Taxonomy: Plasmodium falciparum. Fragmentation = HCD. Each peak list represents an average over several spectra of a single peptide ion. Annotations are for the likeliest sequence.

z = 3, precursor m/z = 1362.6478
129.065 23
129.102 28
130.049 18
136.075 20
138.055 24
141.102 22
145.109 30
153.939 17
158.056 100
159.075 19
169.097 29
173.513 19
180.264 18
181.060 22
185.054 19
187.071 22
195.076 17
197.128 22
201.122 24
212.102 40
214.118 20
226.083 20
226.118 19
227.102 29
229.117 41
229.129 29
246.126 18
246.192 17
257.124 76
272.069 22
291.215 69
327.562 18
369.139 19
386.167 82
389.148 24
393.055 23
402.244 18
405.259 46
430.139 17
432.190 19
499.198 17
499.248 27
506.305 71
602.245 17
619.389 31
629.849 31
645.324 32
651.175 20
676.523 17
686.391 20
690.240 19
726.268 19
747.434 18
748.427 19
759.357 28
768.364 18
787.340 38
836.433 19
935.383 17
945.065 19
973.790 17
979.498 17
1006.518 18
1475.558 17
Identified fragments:
  506.31 y3
  291.22 y1
  405.26 y2
  645.32 b4
  619.39 y4
  629.85 b8 2+
  145.11 intact tag
  759.36 b5
  686.39 b9 2+
  748.43 y5
  1006.52 y7
Call: [+144.1021]-EIEENINK[+144.1021]LNEES[+79.9663]DENNNLEILDEEEITNK[+144.1021]
Match confidence: 90%
Modified residues: an iTRAQ 4-plex tag on the N-terminus, an iTRAQ 4-plex tag on K8, phosphorylation on S13 and an iTRAQ 4-plex tag on K30
Chemical formula: C159[13C]9H274N42[15N]3O70P
Cleavages seen: 10 of 29